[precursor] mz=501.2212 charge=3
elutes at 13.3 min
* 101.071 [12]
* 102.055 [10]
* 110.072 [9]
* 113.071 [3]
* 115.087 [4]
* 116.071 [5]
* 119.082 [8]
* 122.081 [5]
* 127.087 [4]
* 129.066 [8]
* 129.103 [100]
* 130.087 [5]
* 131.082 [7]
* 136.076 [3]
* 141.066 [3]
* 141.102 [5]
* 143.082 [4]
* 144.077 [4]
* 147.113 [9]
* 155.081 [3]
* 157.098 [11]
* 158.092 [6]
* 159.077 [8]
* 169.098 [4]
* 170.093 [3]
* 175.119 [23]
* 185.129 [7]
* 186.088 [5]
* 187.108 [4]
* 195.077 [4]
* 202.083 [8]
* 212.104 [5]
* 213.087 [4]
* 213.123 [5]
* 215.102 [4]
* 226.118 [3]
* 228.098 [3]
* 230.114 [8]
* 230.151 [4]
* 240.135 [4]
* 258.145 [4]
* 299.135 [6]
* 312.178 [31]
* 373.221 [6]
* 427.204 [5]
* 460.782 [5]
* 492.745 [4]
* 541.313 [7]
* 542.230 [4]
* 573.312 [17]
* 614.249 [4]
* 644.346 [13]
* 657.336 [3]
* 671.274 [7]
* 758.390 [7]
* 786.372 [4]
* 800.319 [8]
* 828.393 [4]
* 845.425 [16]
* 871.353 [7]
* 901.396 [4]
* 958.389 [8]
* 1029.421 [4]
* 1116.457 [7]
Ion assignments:
* 175.119 = y1
* 312.178 = y2
* 427.204 = y3
* 542.230 = y4
* 671.274 = y5
* 800.319 = y6
* 871.353 = y7
* 958.389 = y8
* 1029.421 = y9
* 1116.457 = y10
* 157.098 = b1
* 258.145 = b2
* 158.092 = y1-17
* 614.249 = y11-17(2+)
* 240.135 = b2-18
* 129.103 = a1
* 230.151 = a2
* 131.082 = internal SA-28
* 141.066 = internal SA-18
* 159.077 = internal SA
* 212.104 = internal TQ-18
* 230.114 = internal TQ
* 101.071 = imm Q
* 102.055 = imm E
* 110.072 = imm H
Candidate: [+57.0215]-VTQSASAEEDDHR
Match probability: 0.85
Formula: C58H92N20O27
Precursor neutral mass: 1500.642 Da
Residues the ladder does not order: none

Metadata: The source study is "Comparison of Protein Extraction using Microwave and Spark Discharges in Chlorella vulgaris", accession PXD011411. Derived from Chlorella vulgaris. Sample conditions: material: whole cells; treatment: spark discharge; extract: pellet; time: directly processed. The peptides result from digestion with trypsin. The fragmentation method was HCD, and the measurements were made on Q Exactive.